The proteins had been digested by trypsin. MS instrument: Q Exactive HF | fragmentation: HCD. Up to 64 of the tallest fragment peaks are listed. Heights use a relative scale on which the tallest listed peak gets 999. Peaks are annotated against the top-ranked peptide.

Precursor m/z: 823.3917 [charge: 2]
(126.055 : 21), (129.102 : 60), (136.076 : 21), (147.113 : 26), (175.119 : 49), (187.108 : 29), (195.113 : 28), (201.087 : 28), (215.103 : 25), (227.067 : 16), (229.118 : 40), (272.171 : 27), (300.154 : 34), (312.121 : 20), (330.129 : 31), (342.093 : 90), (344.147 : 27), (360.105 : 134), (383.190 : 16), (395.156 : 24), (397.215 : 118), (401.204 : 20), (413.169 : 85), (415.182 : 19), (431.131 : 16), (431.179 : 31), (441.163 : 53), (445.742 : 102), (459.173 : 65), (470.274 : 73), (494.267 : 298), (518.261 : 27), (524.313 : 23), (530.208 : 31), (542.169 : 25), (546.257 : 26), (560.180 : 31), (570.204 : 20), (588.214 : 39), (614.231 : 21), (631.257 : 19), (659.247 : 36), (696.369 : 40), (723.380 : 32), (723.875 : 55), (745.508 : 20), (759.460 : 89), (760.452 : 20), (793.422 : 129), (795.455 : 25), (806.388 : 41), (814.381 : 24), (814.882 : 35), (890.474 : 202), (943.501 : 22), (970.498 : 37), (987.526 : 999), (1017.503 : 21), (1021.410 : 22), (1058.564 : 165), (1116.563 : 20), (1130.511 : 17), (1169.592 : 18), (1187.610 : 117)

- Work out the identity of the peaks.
  m/z 987.53: y9
m/z 494.27: y9++
m/z 890.47: y8
m/z 1058.56: y10
m/z 360.11: b3
m/z 793.42: y7
m/z 397.22: y7++
m/z 1187.61: y11
m/z 445.74: y8++
m/z 342.09: b3-H2O
m/z 470.27: y4
m/z 459.17: b4
m/z 441.16: b4-H2O
m/z 175.12: y1
m/z 229.12: int VE
m/z 696.37: y6
m/z 588.21: b5
m/z 970.50: y9-NH3
m/z 659.25: b6
m/z 814.88: precursor-NH3++
m/z 300.15: int VEA
m/z 431.18: a4
m/z 330.13: int DDV
m/z 187.11: int DV-CO
m/z 201.09: int EA
m/z 195.11: int PP
m/z 272.17: y2
m/z 344.15: int DVE
m/z 518.26: int PPPPE
m/z 215.10: int DV
m/z 814.38: precursor-H2O++
m/z 570.20: b5-H2O
m/z 631.26: a6
m/z 415.18: int DVEA
m/z 1169.59: y11-H2O
m/z 227.07: b2-H2O

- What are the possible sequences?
  EDDVEAPPPPEPTPR - almost certain, 99%

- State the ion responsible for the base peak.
  The peak at m/z 987.526 is assigned to y9, which represents the last 9 residues (PPPPEPTPR), charge 1+.

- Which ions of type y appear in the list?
  y1, y2, y4, y6, y7, y8, y9, y10 and y11.